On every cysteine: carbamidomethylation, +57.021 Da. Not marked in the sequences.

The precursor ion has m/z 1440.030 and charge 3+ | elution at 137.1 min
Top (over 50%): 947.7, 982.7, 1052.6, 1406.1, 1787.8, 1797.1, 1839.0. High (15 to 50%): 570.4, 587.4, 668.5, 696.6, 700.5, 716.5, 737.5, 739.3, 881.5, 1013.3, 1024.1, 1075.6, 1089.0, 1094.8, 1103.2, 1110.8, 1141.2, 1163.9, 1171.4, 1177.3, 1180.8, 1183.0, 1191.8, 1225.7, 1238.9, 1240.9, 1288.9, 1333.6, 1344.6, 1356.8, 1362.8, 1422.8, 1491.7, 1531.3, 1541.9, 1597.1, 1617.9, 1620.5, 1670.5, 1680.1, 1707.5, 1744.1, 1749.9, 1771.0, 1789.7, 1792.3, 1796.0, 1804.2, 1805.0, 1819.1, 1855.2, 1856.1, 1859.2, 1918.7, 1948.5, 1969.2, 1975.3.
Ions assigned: 982.7 y8, 1110.8 y9 +Q, 1225.7 y10 +D, 1855.2 y16, 1804.2 y33++, 1597.1 b14, 700.5 y6-H2O, 1422.8 y12-NH3, 1792.3 b33-H2O++, 1856.1 y16 iso1
ID: GK[Label:13C(6)15N(2)]EIYIPLNNDAMENGDLGAINLLTNSDVDQYTDTPSYK[Label:13C(6)15N(2)], 0.60 or another sequence or form, 0.40
Precursor neutral mass: 4317.068 Da

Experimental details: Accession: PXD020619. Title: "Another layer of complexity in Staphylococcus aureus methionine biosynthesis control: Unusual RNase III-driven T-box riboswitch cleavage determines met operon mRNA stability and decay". Sample from Staphylococcus aureus subsp. aureus str. Newman. Cleaved with trypsin. Note that fragmentation was by CID. Low-resolution MS/MS; allow 0.5 m/z on fragment masses.